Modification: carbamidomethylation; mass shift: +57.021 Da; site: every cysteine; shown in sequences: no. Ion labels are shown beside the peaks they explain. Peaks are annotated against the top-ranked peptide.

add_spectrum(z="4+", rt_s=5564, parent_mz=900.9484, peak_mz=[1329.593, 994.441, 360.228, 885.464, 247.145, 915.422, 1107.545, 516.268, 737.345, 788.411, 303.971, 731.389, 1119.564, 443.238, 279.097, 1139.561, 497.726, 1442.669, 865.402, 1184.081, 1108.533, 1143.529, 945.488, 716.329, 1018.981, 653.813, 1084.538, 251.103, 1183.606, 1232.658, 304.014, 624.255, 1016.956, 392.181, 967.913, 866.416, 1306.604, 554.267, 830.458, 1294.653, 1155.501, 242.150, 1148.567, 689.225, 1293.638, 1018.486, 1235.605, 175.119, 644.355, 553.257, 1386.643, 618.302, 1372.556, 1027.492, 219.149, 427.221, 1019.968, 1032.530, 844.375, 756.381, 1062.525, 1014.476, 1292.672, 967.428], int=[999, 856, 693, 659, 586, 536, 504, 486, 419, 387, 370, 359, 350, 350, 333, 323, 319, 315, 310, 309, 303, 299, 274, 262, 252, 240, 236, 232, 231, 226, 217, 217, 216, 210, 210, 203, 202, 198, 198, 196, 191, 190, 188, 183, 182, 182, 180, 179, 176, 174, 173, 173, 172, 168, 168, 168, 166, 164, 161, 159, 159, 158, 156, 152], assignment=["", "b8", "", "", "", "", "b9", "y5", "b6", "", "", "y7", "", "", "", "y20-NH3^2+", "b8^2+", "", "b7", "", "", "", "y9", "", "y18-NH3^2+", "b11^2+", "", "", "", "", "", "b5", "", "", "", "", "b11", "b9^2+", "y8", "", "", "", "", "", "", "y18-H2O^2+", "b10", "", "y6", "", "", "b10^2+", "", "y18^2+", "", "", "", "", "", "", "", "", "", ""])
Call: LHDEEIQELQAQIQEQHVQIDMDVSKPDLTA (highly likely)
Modified residues: none | Formula: C153H246N42O56S | Error: +6.4 ppm | Organism: Bos taurus | Precursor neutral mass: 3599.764 Da

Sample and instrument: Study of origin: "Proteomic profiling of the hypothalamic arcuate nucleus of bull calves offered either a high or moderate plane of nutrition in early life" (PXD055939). The sample comes from Bos taurus. The study asks how a high versus moderate plane of nutrition from 2 to 12 weeks of age affects the proteome of the hypothalamic arcuate nucleus in dairy bull calves, in the context of earlier reproductive development. Arcuate nucleus tissue was collected at 12 weeks of age from calves in both diet groups and analysed by label-free proteomics, alongside miRNA and mRNA sequencing. Recorded for this sample: material: hypothalamic arcuate nucleus. Protein cleavage by trypsin. The mass spectrometer used was Q Exactive HF, with HCD as the fragmentation method.